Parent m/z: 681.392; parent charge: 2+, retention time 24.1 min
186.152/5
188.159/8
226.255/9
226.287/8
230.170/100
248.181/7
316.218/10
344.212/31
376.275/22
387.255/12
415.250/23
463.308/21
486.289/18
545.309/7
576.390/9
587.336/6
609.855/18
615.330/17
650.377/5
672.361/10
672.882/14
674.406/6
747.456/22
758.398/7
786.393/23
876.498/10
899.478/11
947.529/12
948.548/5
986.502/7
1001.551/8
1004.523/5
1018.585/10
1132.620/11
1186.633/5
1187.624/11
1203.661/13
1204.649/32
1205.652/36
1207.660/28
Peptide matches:
- [TMT6plex]-NAAEGNLSK[TMT6plex] (secure, 99%)
Formula: C52[13C]8H102N14[15N]2O19 | Calculated monoisotopic mass: 1360.7716 Da | Cleavages seen: 7 of 8 | From protein: Pentatricopeptide repeat-containing protein 2, mitochondrial (PTCD2, Q8WV60) | Taxon: Homo sapiens | Neutral mass: 1360.769 Da | Order not shown by the fragments: G5-N6
Assigned peaks: 230.170 cleaved tag; 316.218 a(1); 344.212 b(1); 376.275 y(1); 387.255 a(2); 415.250 b(2); 463.308 y(2); 486.289 b(3); 576.390 y(3); 587.336 a(4); 615.330 b(4); 672.882 prec-NH3^2+; 747.456 y(5); 758.398 a(6); 786.393 b(6); 876.498 y(6); 899.478 b(7); 947.529 y(7); 986.502 b(8); 1001.551 y(8)-NH3

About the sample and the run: The sample was sourced from Homo sapiens. Conditions of this sample: strain: SaOS-2; material: osteosarcoma cells; tmt mix: MST4 overexpression and empty vector control, three replicates each. enzyme=trypsin. Instrument = Orbitrap Fusion; fragmentation = HCD.